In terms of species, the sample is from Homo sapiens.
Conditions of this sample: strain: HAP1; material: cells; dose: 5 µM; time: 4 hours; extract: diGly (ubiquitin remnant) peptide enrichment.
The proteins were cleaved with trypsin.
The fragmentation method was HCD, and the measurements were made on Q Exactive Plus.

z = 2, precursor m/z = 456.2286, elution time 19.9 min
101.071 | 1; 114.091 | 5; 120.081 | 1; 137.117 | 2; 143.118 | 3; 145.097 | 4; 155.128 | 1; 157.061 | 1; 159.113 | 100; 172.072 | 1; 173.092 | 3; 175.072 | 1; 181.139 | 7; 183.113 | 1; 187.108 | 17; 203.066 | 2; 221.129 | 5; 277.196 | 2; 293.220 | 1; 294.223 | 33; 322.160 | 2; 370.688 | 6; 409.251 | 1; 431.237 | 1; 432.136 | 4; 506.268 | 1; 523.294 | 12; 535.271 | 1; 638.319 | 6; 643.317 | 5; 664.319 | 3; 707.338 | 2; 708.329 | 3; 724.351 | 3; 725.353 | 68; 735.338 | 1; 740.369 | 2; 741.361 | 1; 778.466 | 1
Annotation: 159.11 [a_2]; 725.35 [y_6]; 294.22 [y_2]; 187.11 [b_2]; 523.29 [y_4]; 181.14 [y_1]; 638.32 [y_5]; 432.14 [int. SDND]; 708.33 [y_6-NH3]; 203.07 [int. SD]; 707.34 [y_6-H2O]; 277.20 [y_2-NH3]; 506.27 [y_4-NH3]; 409.25 [y_3]; 175.07 [int. SD-CO]
Putative peptide: SVSDNDIR[Label:13C(6)] - very strong
Chemical formula: C29[13C]6H60N12O16
Intensity explained: 82%
Bond coverage: 6 of 7
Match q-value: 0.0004
Protein: Transitional endoplasmic reticulum ATPase (VCP, P55072)
Location: 746-753
Neutral mass: 910.443 Da